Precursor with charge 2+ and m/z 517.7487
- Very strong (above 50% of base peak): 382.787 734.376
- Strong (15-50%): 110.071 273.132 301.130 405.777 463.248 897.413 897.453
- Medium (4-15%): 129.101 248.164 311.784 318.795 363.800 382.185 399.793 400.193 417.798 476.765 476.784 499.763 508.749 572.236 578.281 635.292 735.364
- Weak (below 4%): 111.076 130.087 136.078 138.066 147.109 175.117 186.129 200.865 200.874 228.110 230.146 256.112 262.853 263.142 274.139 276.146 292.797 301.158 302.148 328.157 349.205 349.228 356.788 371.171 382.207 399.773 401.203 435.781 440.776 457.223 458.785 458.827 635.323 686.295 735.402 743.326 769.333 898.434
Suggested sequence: HYVGDGGTTK
Estimated confidence: very high
PTMs: none | Mass error: -0.0 ppm | Share of listed intensity explained: 47% | Bond coverage: 6 of 9 | Stretches of unproven order: H1-Y2, T9-K10
What each peak is: 734.38 is y8, 110.07 is imm H, 301.13 is b2, 273.13 is a2, 463.25 is y5, 635.29 is y7, 382.19 is b3-H2O, 248.16 is y2, 400.19 is b3, 572.24 is b5, 508.75 is precursor-H2O 2+, 129.10 is y1-H2O, 578.28 is y6, 130.09 is y1-NH3, 769.33 is b8-H2O, 136.08 is imm Y, 230.15 is y2-H2O, 457.22 is b4, 686.30 is b7, 263.14 is int(YV), 349.21 is y3

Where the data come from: organism=Cannabis sativa. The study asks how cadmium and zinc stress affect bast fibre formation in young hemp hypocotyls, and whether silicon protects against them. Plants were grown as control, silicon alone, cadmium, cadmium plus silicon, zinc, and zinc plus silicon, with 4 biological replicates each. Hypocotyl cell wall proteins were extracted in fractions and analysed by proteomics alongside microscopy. For digestion, trypsin was used. MS/MS on TripleTOF 6600, fragmentation by CID.